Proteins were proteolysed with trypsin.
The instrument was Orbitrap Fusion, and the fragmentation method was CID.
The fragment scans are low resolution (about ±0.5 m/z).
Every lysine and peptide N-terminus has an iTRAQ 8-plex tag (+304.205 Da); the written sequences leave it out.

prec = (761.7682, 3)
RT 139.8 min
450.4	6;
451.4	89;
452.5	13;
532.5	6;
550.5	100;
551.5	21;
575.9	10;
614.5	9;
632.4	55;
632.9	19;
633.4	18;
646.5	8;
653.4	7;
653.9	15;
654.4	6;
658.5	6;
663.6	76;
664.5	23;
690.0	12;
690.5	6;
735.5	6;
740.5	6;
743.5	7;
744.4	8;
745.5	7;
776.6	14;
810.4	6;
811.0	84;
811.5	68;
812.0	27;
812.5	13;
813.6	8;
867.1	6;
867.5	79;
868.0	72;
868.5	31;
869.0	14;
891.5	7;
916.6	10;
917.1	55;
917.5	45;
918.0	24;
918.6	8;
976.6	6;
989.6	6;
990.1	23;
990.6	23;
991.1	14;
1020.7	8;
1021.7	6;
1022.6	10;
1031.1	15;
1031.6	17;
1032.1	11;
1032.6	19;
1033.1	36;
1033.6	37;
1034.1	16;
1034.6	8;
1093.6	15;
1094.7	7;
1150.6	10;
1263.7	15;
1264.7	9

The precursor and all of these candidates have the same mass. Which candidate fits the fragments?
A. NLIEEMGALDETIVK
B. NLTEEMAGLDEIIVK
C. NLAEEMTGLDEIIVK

The answer is B. The b and y ions that match come to 6 for A, 12 for B and 10 for C.

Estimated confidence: 99%
Fragment annotation: 451.4 y(1) +K, 550.5 y(2) +V, 663.6 y(3) +I, 776.6 y(4) +I, 1020.7 y(6) +DE, 891.5 b(5), 1022.6 b(6) +M, 1093.6 b(7) +A, 1150.6 b(8) +G, 575.9 b(8)^2, 1263.7 b(9) +L, 632.4 b(9)^2, 690.0 b(10)^2 +D, 811.0 b(12)^2 +EI, 867.5 b(13)^2 +I, 917.1 b(14)^2 +V, 646.5 y(3)-NH3, 744.4 b(4)-H2O, 452.5 y(1)+i, 551.5 y(2)+i, 664.5 y(3)+i, 1021.7 y(6)+i, 1094.7 b(7)+i, 1264.7 b(9)+i